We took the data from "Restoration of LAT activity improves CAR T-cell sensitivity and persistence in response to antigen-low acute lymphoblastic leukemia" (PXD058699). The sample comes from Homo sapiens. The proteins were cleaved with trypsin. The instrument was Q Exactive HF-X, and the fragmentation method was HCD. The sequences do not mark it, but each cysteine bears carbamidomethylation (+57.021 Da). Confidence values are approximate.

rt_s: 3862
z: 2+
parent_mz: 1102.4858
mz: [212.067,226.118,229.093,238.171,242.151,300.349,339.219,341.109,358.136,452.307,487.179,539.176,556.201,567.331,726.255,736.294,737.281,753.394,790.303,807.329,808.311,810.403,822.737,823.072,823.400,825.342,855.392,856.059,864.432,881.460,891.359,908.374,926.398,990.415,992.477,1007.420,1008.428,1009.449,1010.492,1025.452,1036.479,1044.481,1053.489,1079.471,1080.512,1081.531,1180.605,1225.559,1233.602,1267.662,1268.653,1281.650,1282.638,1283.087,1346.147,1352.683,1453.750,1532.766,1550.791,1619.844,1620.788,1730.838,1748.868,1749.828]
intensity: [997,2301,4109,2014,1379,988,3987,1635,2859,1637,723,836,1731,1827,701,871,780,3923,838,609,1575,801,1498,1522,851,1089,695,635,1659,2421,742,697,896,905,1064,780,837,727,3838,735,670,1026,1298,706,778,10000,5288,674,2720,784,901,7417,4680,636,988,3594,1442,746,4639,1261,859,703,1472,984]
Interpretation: NNEES[+79.9663]PTATVAEQGEDITSK[+4.0251]
Probability: 0.99
Competing matches: none
Mods: phosphorylation on S5 and a SILAC label on K20
Molecular formula: C85H135[2H]4N24O42P
Monoisotopic mass: 2202.9467 Da
Precursor error: +4.7 ppm
Explained intensity: 65%
Backbone bonds with an ion: 16 of 19
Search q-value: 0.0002
Organism: Homo sapiens
Peaks accounted for: b2-NH3 (212.07); b2 (229.09); y2 (238.17); y3 (339.22); b3-NH3 (341.11); b3 (358.14); y4 (452.31); b4 (487.18); b5-H3PO4 (556.20); y5 (567.33); y7 (753.39); y16-H3PO4 2+ (810.40); b8-H3PO4 (825.34); y8-NH3 (864.43); y8 (881.46); y9-H2O (992.48); y9 (1010.49); b10-H3PO4 (1025.45); precursor-H3PO4 2+ (1053.49); y10 (1081.53); y11 (1180.61); y12 (1281.65); y13 (1352.68); y14 (1453.75); y15-H2O (1532.77); y15 (1550.79); y17-H3PO4 (1748.87)